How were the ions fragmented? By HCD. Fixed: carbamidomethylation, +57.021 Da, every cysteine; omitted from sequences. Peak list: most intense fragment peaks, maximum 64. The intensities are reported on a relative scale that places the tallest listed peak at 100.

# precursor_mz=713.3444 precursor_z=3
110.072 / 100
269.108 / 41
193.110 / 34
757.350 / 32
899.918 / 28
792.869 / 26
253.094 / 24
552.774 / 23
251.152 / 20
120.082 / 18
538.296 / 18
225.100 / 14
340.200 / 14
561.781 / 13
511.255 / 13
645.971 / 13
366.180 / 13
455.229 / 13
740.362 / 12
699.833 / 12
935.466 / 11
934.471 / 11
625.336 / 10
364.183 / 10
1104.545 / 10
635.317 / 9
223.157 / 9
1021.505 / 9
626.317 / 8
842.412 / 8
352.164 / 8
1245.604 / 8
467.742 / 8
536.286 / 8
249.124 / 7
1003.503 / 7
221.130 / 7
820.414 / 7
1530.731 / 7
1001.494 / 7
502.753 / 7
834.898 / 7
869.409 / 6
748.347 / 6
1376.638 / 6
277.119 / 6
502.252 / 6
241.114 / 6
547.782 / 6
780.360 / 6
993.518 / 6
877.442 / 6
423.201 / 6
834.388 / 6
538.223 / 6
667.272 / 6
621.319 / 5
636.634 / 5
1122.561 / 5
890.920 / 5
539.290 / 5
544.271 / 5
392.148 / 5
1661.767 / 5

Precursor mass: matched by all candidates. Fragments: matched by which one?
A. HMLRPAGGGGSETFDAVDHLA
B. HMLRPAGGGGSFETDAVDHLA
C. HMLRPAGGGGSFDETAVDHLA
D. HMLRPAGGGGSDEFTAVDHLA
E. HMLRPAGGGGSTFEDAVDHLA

Choose E, HMLRPAGGGGSTFEDAVDHLA. b and y ions matched: 18 for A, 18 for B, 16 for C, 16 for D and 21 for E.

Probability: 99%
Annotation:
m/z 110.072: immonium H
m/z 120.082: immonium F
m/z 221.130: TF-CO internal
m/z 223.157: HL-CO internal
m/z 225.100: DH-CO internal
m/z 241.114: a2
m/z 249.124: TF internal
m/z 251.152: HL internal
m/z 253.094: DH internal
m/z 269.108: b2
m/z 277.119: FE internal
m/z 340.200: y3
m/z 352.164: VDH internal
m/z 364.183: b3-H2O
m/z 366.180: DHL internal
m/z 392.148: FED internal
m/z 423.201: AVDH internal
m/z 455.229: y4
m/z 467.742: b10²⁺
m/z 502.252: b11-H2O²⁺
m/z 502.753: b11-H2O²⁺ isotope
m/z 511.255: b11²⁺
m/z 536.286: y5-H2O
m/z 538.296: b4
m/z 552.774: b12-H2O²⁺
m/z 561.781: b12²⁺
m/z 625.336: y6
m/z 626.317: b13-H2O²⁺
m/z 635.317: b13²⁺
m/z 699.833: b14²⁺
m/z 740.362: y7
m/z 748.347: b15-H2O²⁺
m/z 757.350: b15²⁺
m/z 792.869: b16²⁺
m/z 842.412: b17²⁺
m/z 869.409: y8
m/z 877.442: b9
m/z 890.920: b18-H2O²⁺
m/z 899.918: b18²⁺
m/z 934.471: b10
m/z 935.466: y19²⁺
m/z 1003.503: b11-H2O
m/z 1021.505: b11
m/z 1104.545: b12-H2O
m/z 1122.561: b12